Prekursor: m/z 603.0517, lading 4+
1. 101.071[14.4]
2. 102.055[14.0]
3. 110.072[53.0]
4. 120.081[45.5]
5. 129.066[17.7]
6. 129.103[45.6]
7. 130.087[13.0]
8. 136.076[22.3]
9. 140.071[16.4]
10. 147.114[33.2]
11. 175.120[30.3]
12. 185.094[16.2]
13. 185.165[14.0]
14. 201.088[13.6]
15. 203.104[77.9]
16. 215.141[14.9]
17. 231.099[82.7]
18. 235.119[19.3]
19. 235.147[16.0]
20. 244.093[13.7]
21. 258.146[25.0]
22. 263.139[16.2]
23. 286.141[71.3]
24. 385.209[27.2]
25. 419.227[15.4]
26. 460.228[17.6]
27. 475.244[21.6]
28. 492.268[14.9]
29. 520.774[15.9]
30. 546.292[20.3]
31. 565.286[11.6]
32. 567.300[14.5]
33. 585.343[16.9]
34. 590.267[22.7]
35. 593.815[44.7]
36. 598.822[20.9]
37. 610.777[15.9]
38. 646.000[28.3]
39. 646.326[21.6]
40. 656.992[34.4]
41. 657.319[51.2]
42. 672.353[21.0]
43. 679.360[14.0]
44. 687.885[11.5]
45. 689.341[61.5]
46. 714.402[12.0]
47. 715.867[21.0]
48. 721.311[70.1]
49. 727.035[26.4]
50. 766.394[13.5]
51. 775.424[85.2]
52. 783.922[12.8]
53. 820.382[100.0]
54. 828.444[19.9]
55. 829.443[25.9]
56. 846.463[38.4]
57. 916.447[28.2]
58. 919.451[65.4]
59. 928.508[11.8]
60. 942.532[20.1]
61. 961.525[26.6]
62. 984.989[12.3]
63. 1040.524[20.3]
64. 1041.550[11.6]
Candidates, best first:
* TEIPHANDTSFGVGHAPLSTTEK | 99%
Modified residues: none
Calculated monoisotopic mass: 2408.1608 Da
Cleavages seen: 14 of 22
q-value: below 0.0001
Source protein: S-adenosylmethionine synthase (mat, P0CW63)
Taxon: Methanococcus maripaludis
Measured neutral mass: 2408.178 Da
Residues whose order the peaks leave open: T1-E2, A6-D8, G12-V13, P17-L18, S19-E22
Labelled peaks: 775.424 (y7), 231.099 (b2), 203.104 (a2), 689.341 (y20+++), 110.072 (imm(H)), 129.103 (y1-H2O), 120.081 (imm(F)), 846.463 (y8), 656.992 (y19+++), 147.114 (y1), 916.447 (y18++), 727.035 (y21+++), 829.443 (y8-NH3), 258.146 (y2-H2O), 672.353 (y13++), 715.867 (y14++), 598.822 (y12++), 828.444 (y8-H2O), 235.119 (internal-PH), 520.774 (y10++), 492.268 (y9++), 102.055 (imm(E)), 766.394 (y15++), 130.087 (y1-NH3), 984.989 (y19++), 565.286 (y5)

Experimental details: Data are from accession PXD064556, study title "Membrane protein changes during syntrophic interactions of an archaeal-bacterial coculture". Organisms in this study: Nitratidesulfovibrio vulgaris str. Hildenborough and Methanococcus maripaludis S2. The sample: material: whole cells; medium: CCMA medium, anaerobic, 37 °C; time: stationary phase. Peptides were generated by digestion with trypsin. Acquired on Orbitrap Exploris 480 with HCD.